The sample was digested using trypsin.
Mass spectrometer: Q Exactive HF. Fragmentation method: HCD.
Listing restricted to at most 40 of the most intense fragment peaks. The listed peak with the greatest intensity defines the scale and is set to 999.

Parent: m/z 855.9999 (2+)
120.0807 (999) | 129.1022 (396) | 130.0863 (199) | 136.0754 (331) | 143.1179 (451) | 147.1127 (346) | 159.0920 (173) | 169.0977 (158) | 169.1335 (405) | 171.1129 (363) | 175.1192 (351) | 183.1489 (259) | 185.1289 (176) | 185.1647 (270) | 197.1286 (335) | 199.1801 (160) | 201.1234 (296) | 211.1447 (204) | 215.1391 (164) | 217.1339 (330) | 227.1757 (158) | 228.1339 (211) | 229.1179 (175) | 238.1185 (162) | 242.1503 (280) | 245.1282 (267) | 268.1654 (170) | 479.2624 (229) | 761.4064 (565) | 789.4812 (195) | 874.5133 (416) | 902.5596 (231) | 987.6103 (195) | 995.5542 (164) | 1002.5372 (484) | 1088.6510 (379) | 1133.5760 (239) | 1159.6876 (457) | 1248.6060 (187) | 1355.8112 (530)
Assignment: GIANPVATILSAAMLLR, confident, 99%
Formula: C76H135N21O21S; Theoretical neutral mass: 1709.9862 Da; Precursor error: -0.6 ppm; Explained intensity: 30%; Cleavages seen: 8 of 16; Precursor neutral mass: 1709.985 Da; Order not shown by the fragments: G1-I2, P5-V6, L10-L16
Annotation: 175.12 [y1 +R] | 874.51 [y8] | 987.61 [y9 +I] | 1088.65 [y10 +T] | 1159.69 [y11 +A] | 1355.81 [y13 +PV] | 171.11 [b2 +GI] | 242.15 [b3 +A] | 143.12 [a2] | 268.17 [internal PVA]